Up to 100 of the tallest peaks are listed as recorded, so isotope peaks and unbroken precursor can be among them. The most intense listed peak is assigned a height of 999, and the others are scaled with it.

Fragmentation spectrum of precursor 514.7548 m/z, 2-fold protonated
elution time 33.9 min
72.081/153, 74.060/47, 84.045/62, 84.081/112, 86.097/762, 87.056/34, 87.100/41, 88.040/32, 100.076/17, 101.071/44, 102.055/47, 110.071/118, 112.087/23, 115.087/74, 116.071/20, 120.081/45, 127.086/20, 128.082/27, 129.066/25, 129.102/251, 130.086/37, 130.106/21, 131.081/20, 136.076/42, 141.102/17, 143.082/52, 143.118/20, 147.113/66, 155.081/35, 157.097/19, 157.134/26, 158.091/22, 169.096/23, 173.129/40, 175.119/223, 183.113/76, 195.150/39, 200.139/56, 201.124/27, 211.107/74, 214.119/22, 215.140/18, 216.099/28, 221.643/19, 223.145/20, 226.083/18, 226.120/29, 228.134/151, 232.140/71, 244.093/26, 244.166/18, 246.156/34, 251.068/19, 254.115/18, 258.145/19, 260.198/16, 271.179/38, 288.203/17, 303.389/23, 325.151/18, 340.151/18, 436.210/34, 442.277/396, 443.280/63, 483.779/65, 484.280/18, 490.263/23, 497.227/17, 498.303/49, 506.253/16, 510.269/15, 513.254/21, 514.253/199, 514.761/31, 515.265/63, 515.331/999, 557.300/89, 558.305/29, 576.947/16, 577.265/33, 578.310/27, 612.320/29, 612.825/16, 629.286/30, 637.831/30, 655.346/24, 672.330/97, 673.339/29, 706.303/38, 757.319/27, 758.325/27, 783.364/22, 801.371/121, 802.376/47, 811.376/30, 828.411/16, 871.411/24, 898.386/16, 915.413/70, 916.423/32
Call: LNEDDPVAR, almost certain, 99%
Mods: none
Monoisotopic mass: 1027.4934 Da
Precursor error: +1.6 ppm
Bond coverage: 7 of 8
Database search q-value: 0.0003
Observed mass: 1027.495 Da
Residues the ladder does not order: P6-V7
Identified fragments: 86.097 L/I immonium; 442.277 y4; 175.119 y1; 72.081 V immonium; 228.134 b2; 801.371 y7; 672.330 y6; 557.300 y5; 211.107 b2-NH3; 915.413 y8; 443.280 y4 isotope; 84.045 E-H2O immonium; 200.139 a2; 102.055 E immonium; 802.376 y7 isotope; 87.100 L/I immonium isotope; 87.056 N immonium; 246.156 y2; 916.423 y8 isotope; 88.040 D immonium; 558.305 y5 isotope; 673.339 y6 isotope; 216.099 int NE-CO; 244.093 int NE; 112.087 R-NH3 immonium; 158.091 y1-NH3; 783.364 b7; 221.643 y4++; 226.083 int NE-H2O; 340.151 b3-NH3; 898.386 y8-NH3

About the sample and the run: Proteolysis: trypsin. Precursors were fragmented using HCD; instrument: Orbitrap Fusion.